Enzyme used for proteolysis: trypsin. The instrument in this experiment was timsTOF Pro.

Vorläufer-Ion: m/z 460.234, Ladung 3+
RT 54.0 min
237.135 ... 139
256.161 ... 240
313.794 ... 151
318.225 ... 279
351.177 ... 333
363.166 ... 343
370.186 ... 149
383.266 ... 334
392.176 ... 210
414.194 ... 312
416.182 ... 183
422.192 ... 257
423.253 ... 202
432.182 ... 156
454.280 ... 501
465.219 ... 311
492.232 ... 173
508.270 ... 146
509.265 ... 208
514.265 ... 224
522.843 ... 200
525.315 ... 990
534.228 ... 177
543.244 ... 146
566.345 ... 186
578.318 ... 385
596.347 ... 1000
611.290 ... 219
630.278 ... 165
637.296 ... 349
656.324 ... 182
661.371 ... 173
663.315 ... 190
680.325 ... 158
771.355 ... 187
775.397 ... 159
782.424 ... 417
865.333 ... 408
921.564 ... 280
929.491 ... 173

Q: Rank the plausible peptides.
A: QSFSFWAAAHVK - 99%

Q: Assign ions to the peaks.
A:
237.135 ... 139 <?>
256.161 ... 240 <?>
313.794 ... 151 <?>
318.225 ... 279 <?>
351.177 ... 333 <int(AAAH)>
363.166 ... 343 <b3>
370.186 ... 149 <?>
383.266 ... 334 <?>
392.176 ... 210 <?>
414.194 ... 312 <?>
416.182 ... 183 <?>
422.192 ... 257 <?>
423.253 ... 202 <?>
432.182 ... 156 <b4-H2O>
454.280 ... 501 <y4>
465.219 ... 311 <?>
492.232 ... 173 <?>
508.270 ... 146 <?>
509.265 ... 208 <?>
514.265 ... 224 <?>
522.843 ... 200 <?>
525.315 ... 990 <y5>
534.228 ... 177 <?>
543.244 ... 146 <?>
566.345 ... 186 <?>
578.318 ... 385 <?>
596.347 ... 1000 <y6>
611.290 ... 219 <?>
630.278 ... 165 <?>
637.296 ... 349 <?>
656.324 ... 182 <?>
661.371 ... 173 <?>
663.315 ... 190 <?>
680.325 ... 158 <?>
771.355 ... 187 <?>
775.397 ... 159 <?>
782.424 ... 417 <y7>
865.333 ... 408 <?>
921.564 ... 280 <?>
929.491 ... 173 <y8>

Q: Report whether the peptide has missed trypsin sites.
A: No missed sites.

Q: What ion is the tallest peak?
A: m/z 596.347: y6, the last 6 residues (AAAHVK), charge 1+.

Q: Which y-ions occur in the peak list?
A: y4, y5, y6, y7 and y8.

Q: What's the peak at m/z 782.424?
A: m/z 782.424, ion y7, the last 7 residues (WAAAHVK), charge 1+.